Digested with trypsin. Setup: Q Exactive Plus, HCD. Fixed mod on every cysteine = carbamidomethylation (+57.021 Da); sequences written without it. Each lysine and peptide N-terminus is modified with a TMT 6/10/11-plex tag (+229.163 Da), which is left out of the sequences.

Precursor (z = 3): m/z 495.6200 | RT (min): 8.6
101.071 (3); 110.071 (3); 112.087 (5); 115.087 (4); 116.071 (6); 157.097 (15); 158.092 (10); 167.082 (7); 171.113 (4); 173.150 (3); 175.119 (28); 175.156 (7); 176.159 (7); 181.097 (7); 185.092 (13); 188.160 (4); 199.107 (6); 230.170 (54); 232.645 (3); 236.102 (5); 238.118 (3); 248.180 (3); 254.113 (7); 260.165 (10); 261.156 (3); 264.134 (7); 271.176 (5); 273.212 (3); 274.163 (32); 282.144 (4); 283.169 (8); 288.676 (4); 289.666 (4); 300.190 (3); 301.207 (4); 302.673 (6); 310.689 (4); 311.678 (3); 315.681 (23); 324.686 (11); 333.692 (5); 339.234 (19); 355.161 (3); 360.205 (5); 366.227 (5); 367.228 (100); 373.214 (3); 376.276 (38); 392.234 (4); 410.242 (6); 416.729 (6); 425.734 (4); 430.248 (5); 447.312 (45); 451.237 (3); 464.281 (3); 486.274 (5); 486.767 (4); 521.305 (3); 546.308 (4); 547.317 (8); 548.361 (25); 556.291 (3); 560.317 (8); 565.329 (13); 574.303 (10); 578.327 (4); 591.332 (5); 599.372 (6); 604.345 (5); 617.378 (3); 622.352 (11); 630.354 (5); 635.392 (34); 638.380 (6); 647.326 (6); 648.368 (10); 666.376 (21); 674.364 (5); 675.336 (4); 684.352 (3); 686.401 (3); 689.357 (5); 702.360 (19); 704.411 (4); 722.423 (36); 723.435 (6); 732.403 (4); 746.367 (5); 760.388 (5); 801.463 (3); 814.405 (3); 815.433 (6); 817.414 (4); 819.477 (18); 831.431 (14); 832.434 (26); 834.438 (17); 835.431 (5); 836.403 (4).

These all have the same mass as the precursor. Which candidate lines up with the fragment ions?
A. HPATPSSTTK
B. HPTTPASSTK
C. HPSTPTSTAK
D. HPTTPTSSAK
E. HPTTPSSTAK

E = HPTTPSSTAK. Matches (b and y ions) = 4 for A, 11 for B, 8 for C, 12 for D and 15 for E.

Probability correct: 99%
Peak labels: Imm-H = 110.071; internal PS-CO = 157.097; internal PS-H2O = 167.082; internal PT-CO = 171.113; internal PT-H2O = 181.097; internal PS = 185.092; internal PT = 199.107; whole tag = 230.170; b2^2+ = 232.645; b3-H2O^2+ = 274.163; b3^2+ = 283.169; b4-H2O^2+ = 324.686; b4^2+ = 333.692; a1 = 339.234; b1 = 367.228; b5-H2O^2+ = 373.214; y1 = 376.276; y6^2+ = 410.242; b6-H2O^2+ = 416.729; b6^2+ = 425.734; y2 = 447.312; b2 = 464.281; b3-H2O = 547.317; y3 = 548.361; b3 = 565.329; y4-H2O = 617.378; y4 = 635.392; a4 = 638.380; b4-H2O = 648.368; b4 = 666.376; y5-H2O = 704.411; y5 = 722.423; y6-H2O = 801.463; y6 = 819.477